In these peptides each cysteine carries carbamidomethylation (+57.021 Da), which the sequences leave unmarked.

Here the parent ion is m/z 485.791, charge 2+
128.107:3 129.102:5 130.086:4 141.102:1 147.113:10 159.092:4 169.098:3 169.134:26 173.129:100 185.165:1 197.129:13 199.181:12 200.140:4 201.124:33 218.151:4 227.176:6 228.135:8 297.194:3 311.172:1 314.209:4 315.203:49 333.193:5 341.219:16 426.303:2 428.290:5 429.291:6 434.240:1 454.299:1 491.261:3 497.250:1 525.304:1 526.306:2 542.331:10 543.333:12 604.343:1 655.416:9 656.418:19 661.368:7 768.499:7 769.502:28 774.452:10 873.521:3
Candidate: PVIGLGTWK
Confidence: 99%
Modifications: none | Monoisotopic mass: 969.5648 Da | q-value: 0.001 | Termini: one end was not made by the enzyme | Order not fixed by the main ion series: none
Fragment assignments: 147.113: y1, 333.193: y2, 434.240: y3, 491.261: y4, 604.343: y5, 661.368: y6, 774.452: y7, 873.521: y8, 197.129: b2, 129.102: y1-H2O, 130.086: y1-NH3, 169.134: a2, 159.092: imm(W)

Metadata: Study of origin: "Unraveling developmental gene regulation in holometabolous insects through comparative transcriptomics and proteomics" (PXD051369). This one is from Bombyx mori. Sample details: material: whole animal; time: egg, freshly laid (white); stage: egg. Peptides were generated by digestion with trypsin. These are HCD spectra acquired on Orbitrap Exploris 480.